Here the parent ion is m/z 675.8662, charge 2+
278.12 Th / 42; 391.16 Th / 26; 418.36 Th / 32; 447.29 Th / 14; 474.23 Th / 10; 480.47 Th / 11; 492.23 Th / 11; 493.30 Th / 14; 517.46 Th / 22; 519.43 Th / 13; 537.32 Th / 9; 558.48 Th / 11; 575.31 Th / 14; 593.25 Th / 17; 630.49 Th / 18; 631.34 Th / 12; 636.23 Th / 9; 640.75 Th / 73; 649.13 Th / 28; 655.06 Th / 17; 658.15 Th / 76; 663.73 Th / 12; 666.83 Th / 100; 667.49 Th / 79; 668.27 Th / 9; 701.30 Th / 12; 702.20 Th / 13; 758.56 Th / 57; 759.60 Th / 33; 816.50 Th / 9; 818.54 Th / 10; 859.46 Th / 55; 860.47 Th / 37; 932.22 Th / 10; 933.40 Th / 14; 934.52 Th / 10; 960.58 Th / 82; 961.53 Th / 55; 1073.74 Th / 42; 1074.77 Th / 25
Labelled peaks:
| m/z | ion |
|---|---|
| 418.36 | y4+ |
| 517.46 | y5+ |
| 630.49 | y6+ |
| 701.30 | y7+ |
| 758.56 | y8+ |
| 859.46 | y9+ |
| 960.58 | y10+ |
| 1073.74 | y11+ |
| 537.32 | y11++ |
| 278.12 | b2+ |
| 391.16 | b3+ |
| 492.23 | b4+ |
| 593.25 | b5+ |
| 933.40 | b9+ |
| 474.23 | b4-H2O+ |
| 575.31 | b5-H2O+ |
| 816.50 | b8-H2O+ |
| 666.83 | p-H2O++ |
| 759.60 | y8+ isotope |
| 860.47 | y9+ isotope |
| 934.52 | b9+ isotope |
| 961.53 | y10+ isotope |
| 1074.77 | y11+ isotope |
Rank 1: YNLTTGAIVEAAK (confidence 0.99)
Elemental formula: C60H99N15O20; Calculated monoisotopic mass: 1349.7191 Da; Cleavages seen: 8 of 12; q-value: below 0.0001; Protein's organism: Eubacterium limosum; Measured neutral mass: 1349.718 Da; Order not shown by the fragments: Y1-N2, E10-K13

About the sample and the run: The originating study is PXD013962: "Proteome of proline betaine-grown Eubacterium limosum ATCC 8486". The sample was prepared from Eubacterium limosum. Sample conditions: strain: ATCC 8486; material: cells; medium: defined medium with 50 mM proline betaine; treatment: growth substrate proline betaine. Cleaved with trypsin. Tandem mass spectra were obtained on Orbitrap Fusion. Low-resolution MS/MS; allow 0.5 m/z on fragment masses.